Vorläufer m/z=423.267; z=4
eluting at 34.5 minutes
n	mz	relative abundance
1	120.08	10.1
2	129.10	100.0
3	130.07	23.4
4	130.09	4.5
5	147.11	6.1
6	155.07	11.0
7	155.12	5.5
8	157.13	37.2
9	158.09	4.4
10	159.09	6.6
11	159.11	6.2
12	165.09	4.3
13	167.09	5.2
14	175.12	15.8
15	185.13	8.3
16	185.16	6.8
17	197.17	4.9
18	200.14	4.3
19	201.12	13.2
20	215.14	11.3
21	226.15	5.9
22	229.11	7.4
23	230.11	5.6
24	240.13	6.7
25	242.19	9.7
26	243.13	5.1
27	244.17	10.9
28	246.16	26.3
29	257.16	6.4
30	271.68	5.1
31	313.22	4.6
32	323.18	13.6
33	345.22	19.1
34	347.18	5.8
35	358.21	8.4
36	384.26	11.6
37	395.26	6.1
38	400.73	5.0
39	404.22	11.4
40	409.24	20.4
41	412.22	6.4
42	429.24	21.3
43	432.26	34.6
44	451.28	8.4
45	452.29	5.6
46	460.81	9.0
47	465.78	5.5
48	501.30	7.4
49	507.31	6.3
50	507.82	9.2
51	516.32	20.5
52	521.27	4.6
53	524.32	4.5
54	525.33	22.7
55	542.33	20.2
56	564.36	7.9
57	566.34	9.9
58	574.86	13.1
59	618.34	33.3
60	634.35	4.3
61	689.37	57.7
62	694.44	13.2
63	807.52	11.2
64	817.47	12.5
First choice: KQTALVELLKH[Carbamidomethyl]KPK
Estimated confidence: weak, 55%
Could also be: KQTALVELLKHK[Carbamidomethyl]PK - very weak, 20%; another sequence or form - very weak, 25%
Localization is not certain.
Neutral mass: 1689.039 Da
Peak annotations (best match): 120.08 = b2-18^2+; 129.10 = y1-18; 130.09 = y1-17; 147.11 = y1; 226.15 = y2-18; 240.13 = b2-17; 244.17 = y2; 257.16 = b2; 358.21 = b3; 412.22 = b4-17; 429.24 = b4; 451.28 = internal KH[Carbamidomethyl]K; 452.29 = y7-17^2+; 460.81 = y7^2+; 516.32 = y8-18^2+; 524.32 = b5-18; 525.33 = y8^2+; 542.33 = b5; 564.36 = internal LKH[Carbamidomethyl]K; 566.34 = y4; 574.86 = y9^2+; 694.44 = y5; 807.52 = y6

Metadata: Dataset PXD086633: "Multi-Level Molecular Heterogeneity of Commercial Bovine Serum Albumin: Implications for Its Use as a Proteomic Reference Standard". Origin (species): Bos taurus. Sample details: material: commercial serum albumin preparation; commercial source: Sigma-Aldrich; extract: reduced, carbamidomethylated, trypsin digest. The digest was prepared with trypsin. Peptides were fragmented with HCD and the spectra were recorded on Q Exactive.